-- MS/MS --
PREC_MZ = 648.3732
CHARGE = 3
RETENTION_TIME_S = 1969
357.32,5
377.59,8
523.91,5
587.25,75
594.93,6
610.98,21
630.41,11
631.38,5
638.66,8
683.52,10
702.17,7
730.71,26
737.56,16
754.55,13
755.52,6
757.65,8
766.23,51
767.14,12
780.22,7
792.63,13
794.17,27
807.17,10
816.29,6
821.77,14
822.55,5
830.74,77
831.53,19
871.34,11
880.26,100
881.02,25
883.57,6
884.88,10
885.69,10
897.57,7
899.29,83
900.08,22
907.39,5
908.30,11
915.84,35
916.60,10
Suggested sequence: LAVEAGRLSYEAGRIPLK
Confidence: secure, 99%
Other candidates: none in contention
Elemental formula: C87H147N25O25; Intensity explained: 71%; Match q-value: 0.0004; Organism: Bacillus subtilis; Measured neutral mass: 1942.098 Da
Fragment ions:
357.32  y3
523.91  y9(2+)
587.25  y16(3+)
610.98  y17(3+)
683.52  y6
702.17  y12(2+)
730.71  y13(2+)
737.56  b14(2+) or y7-NH3
754.55  y7
755.52  y7 isotope
766.23  y14(2+)
794.17  b15(2+)
830.74  y15(2+)
880.26  y16(2+)
883.57  y8
897.57  b9
899.29  b17(2+)
915.84  y17(2+)

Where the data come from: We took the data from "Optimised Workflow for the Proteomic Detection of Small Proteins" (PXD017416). The sample was sourced from Bacillus subtilis subsp. subtilis str. 168. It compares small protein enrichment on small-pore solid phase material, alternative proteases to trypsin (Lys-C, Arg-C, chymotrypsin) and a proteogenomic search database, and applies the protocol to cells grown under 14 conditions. Experimental condition: strain: 168 trp+; material: cells (intracellular proteins); extract: Lys-C digest; method: LTQ Orbitrap Elite, CID. Digest: trypsin. Tandem mass spectra were obtained by CID. Low-resolution MS/MS; allow 0.5 m/z on fragment masses.